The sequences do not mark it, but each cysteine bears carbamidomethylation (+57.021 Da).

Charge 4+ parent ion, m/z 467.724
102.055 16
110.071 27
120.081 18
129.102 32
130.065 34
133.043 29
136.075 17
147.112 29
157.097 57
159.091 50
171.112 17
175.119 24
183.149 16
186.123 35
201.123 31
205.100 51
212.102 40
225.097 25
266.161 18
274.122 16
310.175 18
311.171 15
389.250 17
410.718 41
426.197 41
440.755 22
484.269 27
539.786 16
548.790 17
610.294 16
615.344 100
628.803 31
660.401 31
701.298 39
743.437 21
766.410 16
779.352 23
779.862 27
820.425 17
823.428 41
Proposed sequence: PNVDWCESHKPETIR
Confidence: near certain
Alternatives: none found
Modifications: only the fixed ones; Chemical formula: C80H122N24O26S; Theoretical neutral mass: 1866.8683 Da; Intensity explained: 51%; Bonds covered: 11 of 14; Observed mass: 1866.867 Da
Peaks accounted for: 615.344 [y5], 159.091 [imm(W)], 426.197 [b4], 212.102 [b2], 186.123 [y3-H2O²⁺], 628.803 [y10²⁺], 133.043 [imm(C(cam))], 110.071 [imm(H)], 484.269 [y8²⁺], 225.097 [int. SH], 175.119 [y1], 779.352 [y12²⁺], 440.755 [y7²⁺], 743.437 [y6], 266.161 [int. HK], 389.250 [y3], 548.790 [y9²⁺], 539.786 [y9-H2O²⁺], 102.055 [imm(E)], 311.171 [b3]

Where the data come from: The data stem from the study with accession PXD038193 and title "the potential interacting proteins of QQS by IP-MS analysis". The sample under study is from Arabidopsis thaliana. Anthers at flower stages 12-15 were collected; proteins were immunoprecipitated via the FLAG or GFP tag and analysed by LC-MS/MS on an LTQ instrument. Sample conditions: material: anthers; time: flower stage 12-15; genotype: QQS overexpression (35S:QQS-Flag); extract: anti-FLAG immunoprecipitation. The digestion used trypsin. Instrument: LTQ (fragmentation by HCD).